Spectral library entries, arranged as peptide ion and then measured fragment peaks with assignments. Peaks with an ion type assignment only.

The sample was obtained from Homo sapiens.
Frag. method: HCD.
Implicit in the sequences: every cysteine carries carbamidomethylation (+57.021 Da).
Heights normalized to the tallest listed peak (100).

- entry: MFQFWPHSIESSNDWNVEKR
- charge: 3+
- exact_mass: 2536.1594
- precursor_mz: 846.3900
mz           height       annotation
--------------------------------------
110.071      7            immonium H
120.081      16           immonium F
159.091      16           immonium W
175.119      25           y1
235.119      26           PH internal
248.139      7            FQ-CO internal
251.121      62           a2
276.133      26           FQ internal
279.115      18           b2
303.213      17           y2
407.173      38           b3
416.225      8            y6 2+
432.256      11           y3
554.243      15           b4
564.278      10           PHSIE internal
645.371      17           y5
740.316      7            b5
782.371      11           y13 2+
831.446      26           y6
842.395      10           y14-NH3 2+
850.901      28           y14 2+
890.422      14           y15-H2O 2+
890.919      21           y15-NH3 2+
899.428      100          y15 2+
946.470      8            y7
992.467      21           y16 2+
1060.513     8            y8
1066.001     22           y17 2+
1121.026     7            y18-H2O 2+
1121.523     20           y18-NH3 2+
1130.033     8            y18 2+
1147.553     7            y9
1203.570     10           y19 2+
1234.580     15           y10
1363.625     9            y11
1476.698     8            y12
1563.739     12           y13
END
P(correct): 0.99

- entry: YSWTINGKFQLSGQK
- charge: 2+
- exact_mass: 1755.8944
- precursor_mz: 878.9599
mz           height       annotation
--------------------------------------
120.082      7            immonium F
129.103      32           y1-H2O
130.087      10           y1-NH3
136.076      31           immonium Y
147.114      13           y1
159.092      100          immonium W
187.145      33           TI-CO internal
197.129      6            TI-H2O internal
215.139      12           TI internal
223.110      8            a2
246.125      7            SW-CO internal
251.104      11           b2
270.125      6            WT-H2O internal
273.120      6            SGQ internal
274.120      7            SW internal
275.176      6            y2
288.135      5            WT internal
315.167      7            y3-NH3
332.193      8            y3
419.173      20           b3-H2O
419.227      49           y4
520.221      35           b4-H2O
532.312      23           y5
633.301      6            b5-H2O
643.348      26           y6-NH3
660.870      6            y12 2+
661.377      9            y12 2+ isotope
807.440      52           y7
869.960      7            parent-H2O 2+
870.452      9            parent-NH3 2+
992.549      39           y9
1089.582     27           y10-NH3
1106.601     62           y10
1219.690     28           y11
1320.742     26           y12
END
P(correct): 0.99